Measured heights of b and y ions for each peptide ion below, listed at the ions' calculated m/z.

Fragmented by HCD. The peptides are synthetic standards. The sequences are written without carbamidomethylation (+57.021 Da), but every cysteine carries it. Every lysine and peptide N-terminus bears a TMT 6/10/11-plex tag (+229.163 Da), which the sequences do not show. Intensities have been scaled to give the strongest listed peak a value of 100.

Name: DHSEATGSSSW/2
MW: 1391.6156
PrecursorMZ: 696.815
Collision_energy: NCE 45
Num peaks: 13
205.097 71 y1
292.129 33 y2
345.197 100 b1
385.188 51 b5++
435.711 5 b6++
464.222 12 b7++
482.256 87 b2
569.288 47 b3
698.331 68 b4
769.368 32 b5
870.415 9 b6
927.437 7 b7
1014.469 3 b8

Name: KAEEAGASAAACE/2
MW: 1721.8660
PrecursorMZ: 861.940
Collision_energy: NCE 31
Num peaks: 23
308.091 49 y2
379.128 13 y3
450.165 5 y4
521.202 3 y5
522.808 7 b6++
558.327 14 b7++
587.428 6 b1
601.843 31 b8++
608.234 3 y6
637.361 56 b9++
658.465 2 b2
672.880 100 b10++
708.398 70 b11++
787.508 5 b3
788.414 20 b12++
916.550 6 b4
987.588 5 b5
1044.609 4 b6
1115.646 9 b7
1202.678 5 b8
1273.715 6 b9
1344.752 7 b10
1415.789 7 b11

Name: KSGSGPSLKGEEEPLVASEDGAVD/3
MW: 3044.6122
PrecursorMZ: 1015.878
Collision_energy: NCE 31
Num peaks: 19
233.113 18 y2
438.271 5 b5++
476.199 9 y5
587.428 8 b1
605.241 8 y6
692.273 8 y7
765.485 18 b9++
793.995 11 b10++
818.514 6 b4
858.517 20 b11++
923.038 36 b12++
987.559 100 b13++
1036.086 24 b14++
1092.628 65 b15++
1142.162 65 b16++
1177.680 30 b17++
1221.196 18 b18++
1285.718 15 b19++
1371.742 5 b21++

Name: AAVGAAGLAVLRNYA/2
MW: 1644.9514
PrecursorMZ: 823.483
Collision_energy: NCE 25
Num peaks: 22
301.207 52 b1
372.244 52 b2
471.313 99 b3
523.262 14 y4
528.334 26 b4
599.371 33 b5
636.346 18 y5
640.406 55 b12++
670.409 32 b6
697.427 36 b13++
727.430 11 b7
735.415 19 y6
778.959 100 b14++
840.514 27 b8
911.551 16 b9
976.557 26 y9
1010.620 19 b10
1118.632 12 y11
1123.704 10 b11
1175.653 69 y12
1274.722 35 y13
1345.759 26 y14

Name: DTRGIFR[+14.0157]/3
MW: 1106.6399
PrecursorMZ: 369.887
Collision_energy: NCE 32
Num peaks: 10
189.135 10 y1
301.677 3 b3++
330.187 2 b4++
331.708 3 y5++
336.203 11 y2
345.197 57 b1
382.232 100 y6++
386.729 2 b5++
449.287 3 y3
506.309 21 y4

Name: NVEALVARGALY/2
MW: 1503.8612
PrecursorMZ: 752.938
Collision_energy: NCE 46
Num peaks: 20
182.081 6 y1
295.165 5 y2
344.213 70 b1
423.224 3 y4
443.282 27 b2
541.830 4 b8++
570.340 3 b9++
572.324 74 b3
579.325 6 y5
643.361 100 b4
650.362 6 y6
749.430 4 y7
756.445 61 b5
855.514 13 b6
862.515 3 y8
926.551 5 b7
933.552 10 y9
1062.594 4 y10
1139.673 1 b9
1161.663 3 y11

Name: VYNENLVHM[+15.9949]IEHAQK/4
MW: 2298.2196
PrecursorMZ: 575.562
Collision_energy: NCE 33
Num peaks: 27
288.189 5 y3++
329.239 24 b1
356.719 21 y4++
376.276 61 y1
413.555 34 y8+++
421.240 5 y5++
446.578 13 y9+++
477.782 13 y6++
484.273 5 y10+++
492.302 21 b2
504.334 74 y2
522.287 3 y11+++
551.300 37 y7++
599.825 18 b8++
606.345 47 b3
619.829 92 y8++
669.364 50 y9++
673.342 13 b9++
712.430 26 y4
725.906 13 y10++
735.387 63 b4
794.406 26 b11++
841.473 13 y5
849.430 100 b5
954.557 13 y6
962.514 42 b6
1061.583 26 b7

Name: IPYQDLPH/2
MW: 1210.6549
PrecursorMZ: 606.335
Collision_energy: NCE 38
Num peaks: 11
156.077 58 y1
253.130 82 y2
343.254 75 b1
366.214 7 y3
440.307 3 b2
481.241 1 y4
603.370 16 b3
731.429 5 b4
846.456 100 b5
869.415 4 y7
959.540 16 b6

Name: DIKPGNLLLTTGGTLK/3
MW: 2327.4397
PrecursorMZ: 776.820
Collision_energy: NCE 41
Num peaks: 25
345.197 27 b1
376.276 51 y1
408.273 15 b3++
456.800 1 b4++
458.281 13 b2
485.310 5 b5++
489.360 18 y2
542.332 100 b6++
590.407 8 y3
598.874 70 b7++
647.429 13 y4
655.416 49 b8++
704.450 29 y5
711.958 11 b9++
762.482 4 b10++
805.498 22 y6
815.539 16 b3
906.546 25 y7
1019.630 14 y8
1083.656 9 b6
1132.714 4 y9
1196.740 4 b7
1245.798 1 y10
1309.824 2 b8
1513.915 2 y13

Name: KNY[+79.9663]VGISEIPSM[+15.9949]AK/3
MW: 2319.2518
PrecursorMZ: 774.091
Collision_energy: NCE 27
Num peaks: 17
376.276 3 y1
389.720 25 y5++
446.262 4 y6++
447.313 3 y2
522.288 3 b4++
550.799 2 b5++
594.348 2 y3
607.341 9 b6++
650.857 4 b7++
681.380 3 y4
715.378 27 b8++
771.920 100 b9++
778.433 48 y5
820.447 2 b10++
891.517 3 y6
1107.592 2 y8
1542.833 4 b9

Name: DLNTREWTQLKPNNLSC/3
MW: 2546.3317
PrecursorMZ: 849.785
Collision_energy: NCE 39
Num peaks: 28
179.048 67 y1
266.081 45 y2
345.197 100 b1
379.165 4 y3
415.240 22 b5++
458.281 27 b2
479.761 13 b6++
493.208 4 y4
572.324 40 b3
572.801 5 b7++
623.325 8 b8++
673.372 38 b4
687.354 34 b9++
704.303 27 y6
743.896 19 b10++
829.473 12 b5
922.525 19 b11++
958.516 7 b6
1028.073 6 b13++
1061.561 12 y7
1085.094 9 b14++
1102.078 9 y16++
1144.595 5 b7
1174.645 5 y8
1245.642 6 b8
1302.704 6 y9
1373.701 9 b9
1486.785 13 b10